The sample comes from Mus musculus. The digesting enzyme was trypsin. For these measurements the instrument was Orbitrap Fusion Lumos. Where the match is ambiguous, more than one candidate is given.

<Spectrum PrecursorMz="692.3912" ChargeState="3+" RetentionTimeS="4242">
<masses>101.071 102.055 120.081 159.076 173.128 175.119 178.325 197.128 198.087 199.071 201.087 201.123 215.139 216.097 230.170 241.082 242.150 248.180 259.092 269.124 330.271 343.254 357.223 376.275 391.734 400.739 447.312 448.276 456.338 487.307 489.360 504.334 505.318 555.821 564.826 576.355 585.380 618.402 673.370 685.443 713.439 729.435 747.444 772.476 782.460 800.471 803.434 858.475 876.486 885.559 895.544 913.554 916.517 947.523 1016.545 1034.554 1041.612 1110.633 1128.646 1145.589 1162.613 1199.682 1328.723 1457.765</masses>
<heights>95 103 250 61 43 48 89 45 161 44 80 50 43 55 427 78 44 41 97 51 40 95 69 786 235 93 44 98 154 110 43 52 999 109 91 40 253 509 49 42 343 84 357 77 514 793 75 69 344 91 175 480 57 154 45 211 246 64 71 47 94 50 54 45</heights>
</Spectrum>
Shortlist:
1. (tmt)-LLEQSIQSAQ(deam)EIEK(tmt) [99%]
Chemical formula: C85[13C]8H157N19[15N]2O31
Precursor error: -2.2 ppm
Bonds covered: 13 of 13
Protein match: Dystrophin (Dmd, P11531)
Order not shown by the fragments: none
Annotation: 376.275 [y1], 505.318 [y2], 618.402 [y3], 747.444 [y4], 876.486 [y5], 947.523 [y6], 1034.554 [y7], 1162.613 [y8], 343.254 [b1], 456.338 [b2], 585.380 [b3], 713.439 [b4], 800.471 [b5], 913.554 [b6], 1041.612 [b7], 1128.646 [b8], 1199.682 [b9], 1328.723 [b10], 1457.765 [b11], 487.307 [y2-H2O], 729.435 [y4-H2O], 858.475 [y5-H2O], 1016.545 [y7-H2O], 1145.589 [y8-NH3], 782.460 [b5-H2O], 895.544 [b6-H2O], 1110.633 [b8-H2O], 685.443 [a4], 772.476 [a5], 885.559 [a6], 159.076 [int(SA)], 173.128 [int(SI-CO)], 198.087 [int(QS-H2O)], 201.087 [int(AQ(deam))], 201.123 [int(SI)], 216.097 [int(QS)], 241.082 [int(Q(deam)E-H2O)], 242.150 [int(IQ)], 259.092 [int(Q(deam)E)], 101.071 [Q immonium], 102.055 [E immonium], 230.170 [tag ion]